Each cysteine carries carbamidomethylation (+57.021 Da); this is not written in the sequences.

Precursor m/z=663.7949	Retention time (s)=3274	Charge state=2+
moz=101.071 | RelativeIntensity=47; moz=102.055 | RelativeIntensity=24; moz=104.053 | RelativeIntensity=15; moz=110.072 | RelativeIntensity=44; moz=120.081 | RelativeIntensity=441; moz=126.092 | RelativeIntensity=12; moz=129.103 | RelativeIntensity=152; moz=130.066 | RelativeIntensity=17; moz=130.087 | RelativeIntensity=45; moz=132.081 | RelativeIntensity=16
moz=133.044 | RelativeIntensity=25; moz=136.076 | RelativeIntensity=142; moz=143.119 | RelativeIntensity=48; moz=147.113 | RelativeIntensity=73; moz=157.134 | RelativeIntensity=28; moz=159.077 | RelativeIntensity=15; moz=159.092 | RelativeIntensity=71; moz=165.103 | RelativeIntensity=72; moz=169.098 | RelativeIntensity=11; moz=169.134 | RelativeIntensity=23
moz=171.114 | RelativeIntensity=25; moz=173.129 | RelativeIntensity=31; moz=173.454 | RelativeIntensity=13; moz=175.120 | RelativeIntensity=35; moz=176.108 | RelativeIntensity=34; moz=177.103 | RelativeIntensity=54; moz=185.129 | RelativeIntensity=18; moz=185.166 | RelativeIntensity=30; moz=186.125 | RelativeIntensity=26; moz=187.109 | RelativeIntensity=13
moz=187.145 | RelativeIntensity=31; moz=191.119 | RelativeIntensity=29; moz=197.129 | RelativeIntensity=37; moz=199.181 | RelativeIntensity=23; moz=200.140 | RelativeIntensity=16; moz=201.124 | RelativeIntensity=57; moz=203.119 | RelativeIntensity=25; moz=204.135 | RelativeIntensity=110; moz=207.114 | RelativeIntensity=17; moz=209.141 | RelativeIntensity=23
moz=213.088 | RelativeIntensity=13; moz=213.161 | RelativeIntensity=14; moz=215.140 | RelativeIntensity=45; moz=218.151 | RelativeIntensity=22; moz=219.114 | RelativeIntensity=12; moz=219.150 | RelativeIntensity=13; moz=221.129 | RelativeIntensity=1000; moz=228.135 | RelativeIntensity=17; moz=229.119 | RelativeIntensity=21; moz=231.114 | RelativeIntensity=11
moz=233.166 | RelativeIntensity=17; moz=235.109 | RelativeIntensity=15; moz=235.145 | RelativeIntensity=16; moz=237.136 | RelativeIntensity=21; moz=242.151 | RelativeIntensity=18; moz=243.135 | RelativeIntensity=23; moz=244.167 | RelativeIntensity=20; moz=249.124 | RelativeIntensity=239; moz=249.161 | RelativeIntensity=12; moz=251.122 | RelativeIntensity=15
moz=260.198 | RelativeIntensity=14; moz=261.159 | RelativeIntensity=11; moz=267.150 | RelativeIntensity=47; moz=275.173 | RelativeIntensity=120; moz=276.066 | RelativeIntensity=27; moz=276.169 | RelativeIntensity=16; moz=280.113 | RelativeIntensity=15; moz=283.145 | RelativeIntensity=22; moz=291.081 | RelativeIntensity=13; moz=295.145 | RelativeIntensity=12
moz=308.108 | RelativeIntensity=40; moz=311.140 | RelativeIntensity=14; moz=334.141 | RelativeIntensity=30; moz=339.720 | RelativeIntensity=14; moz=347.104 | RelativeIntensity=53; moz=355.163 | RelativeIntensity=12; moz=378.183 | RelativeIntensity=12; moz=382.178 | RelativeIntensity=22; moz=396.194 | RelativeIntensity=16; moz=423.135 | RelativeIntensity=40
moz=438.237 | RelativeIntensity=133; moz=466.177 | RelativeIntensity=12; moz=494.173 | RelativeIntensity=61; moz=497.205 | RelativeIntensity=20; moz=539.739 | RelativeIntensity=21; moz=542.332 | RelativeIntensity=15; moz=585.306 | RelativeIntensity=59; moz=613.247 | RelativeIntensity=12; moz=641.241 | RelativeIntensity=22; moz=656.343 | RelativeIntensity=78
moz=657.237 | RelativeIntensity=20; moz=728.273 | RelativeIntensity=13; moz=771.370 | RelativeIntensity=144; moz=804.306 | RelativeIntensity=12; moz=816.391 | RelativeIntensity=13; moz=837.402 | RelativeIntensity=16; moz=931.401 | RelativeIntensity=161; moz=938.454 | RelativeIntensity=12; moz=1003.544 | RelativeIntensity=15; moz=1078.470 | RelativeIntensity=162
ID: TFFCDAFYAGK (confident)
Molecular formula: C63H83N13O17S
Matched intensity: 72%
Backbone bonds with an ion: 9 of 10
Precursor neutral mass: 1325.575 Da
Peak annotations: 120.081 -> F immonium | 129.103 -> y1-H2O | 130.087 -> y1-NH3 | 133.044 -> C(cam) immonium | 136.076 -> Y immonium | 147.113 -> y1 | 186.125 -> y2-H2O | 187.109 -> y2-NH3 | 191.119 -> AF-CO internal | 204.135 -> y2 | 207.114 -> YA-CO internal | 219.114 -> AF internal | 221.129 -> a2 | 231.114 -> b2-H2O | 235.109 -> YA internal | 249.124 -> b2 | 267.150 -> FF-CO internal | 275.173 -> y3 | 276.066 -> CD internal | 280.113 -> FC-CO internal | 283.145 -> FY-CO internal | 295.145 -> FF internal | 308.108 -> FC internal | 311.140 -> FY internal | 334.141 -> DAF internal | 347.104 -> CDA internal | 378.183 -> b3-H2O | 382.178 -> AFY internal | 396.194 -> b3 | 423.135 -> FCD internal | 438.237 -> y4 | 494.173 -> FCDA internal | 497.205 -> DAFY internal | 539.739 -> y9 2+ | 585.306 -> y5 | 656.343 -> y6 | 771.370 -> y7 | 931.401 -> y8 | 1078.470 -> y9

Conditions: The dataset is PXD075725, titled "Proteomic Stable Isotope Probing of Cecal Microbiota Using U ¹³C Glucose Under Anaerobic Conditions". Experimental condition: organism: mouse cecal microbiota; treatment: 100% U-13C glucose labelling; medium: deoxygenated M9 medium with 0.3 g/L sodium thioglycolate; setting: anaerobic incubation. The digestion used trypsin. Instrument: Orbitrap Fusion Lumos, HCD.